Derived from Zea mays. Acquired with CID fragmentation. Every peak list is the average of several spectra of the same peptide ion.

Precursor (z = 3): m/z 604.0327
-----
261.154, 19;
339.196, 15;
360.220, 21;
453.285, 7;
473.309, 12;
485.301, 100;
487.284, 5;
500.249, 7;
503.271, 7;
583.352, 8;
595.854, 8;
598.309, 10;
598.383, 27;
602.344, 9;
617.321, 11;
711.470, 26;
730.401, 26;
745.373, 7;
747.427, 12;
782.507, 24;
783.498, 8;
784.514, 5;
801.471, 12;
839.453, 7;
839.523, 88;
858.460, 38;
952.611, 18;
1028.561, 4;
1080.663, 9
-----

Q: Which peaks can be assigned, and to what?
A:
485.301	y4
839.523	y8
858.460	b7
598.383	y5
711.470	y6
730.401	b6
782.507	y7
360.220	b3
261.154	b2
952.611	y9
339.196	PLQ internal
473.309	b4
602.344	b5
1080.663	y10
783.498	y7+i
784.514	y7+2i
1028.561	b9

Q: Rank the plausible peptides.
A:
1. LFVIEQQIGALLPLQK - 99%